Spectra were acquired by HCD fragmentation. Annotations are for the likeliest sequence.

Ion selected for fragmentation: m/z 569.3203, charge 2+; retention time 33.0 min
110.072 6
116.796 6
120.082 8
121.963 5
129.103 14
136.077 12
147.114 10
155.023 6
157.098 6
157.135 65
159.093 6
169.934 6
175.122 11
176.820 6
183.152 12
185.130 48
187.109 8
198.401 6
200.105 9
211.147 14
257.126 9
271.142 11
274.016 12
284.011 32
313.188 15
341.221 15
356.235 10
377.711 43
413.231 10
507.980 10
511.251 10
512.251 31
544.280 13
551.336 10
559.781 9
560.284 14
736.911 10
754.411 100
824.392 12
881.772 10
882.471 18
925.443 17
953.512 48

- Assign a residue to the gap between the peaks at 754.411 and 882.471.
  Gap of 128.060 observed, consistent with residue mass 128.059 for glutamine (Q).

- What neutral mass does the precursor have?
  The m/z less the proton mass (1.00728), all multiplied by 2, is 1136.626 Da.

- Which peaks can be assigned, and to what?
  y1	147.114
y5^2	313.188
y6	754.411
y6^2	377.711
y7	882.471
y8	953.512
b2	185.130
y1-18	129.103
a2	157.135
int. AQ	200.105
immonium H	110.072

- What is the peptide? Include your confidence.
  ALAQELVQ[Deamidated]HK
Confidence: 95%

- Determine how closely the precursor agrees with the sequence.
  By calculation the m/z is 569.3168, which means an error of +6.2 ppm.

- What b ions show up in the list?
  b2.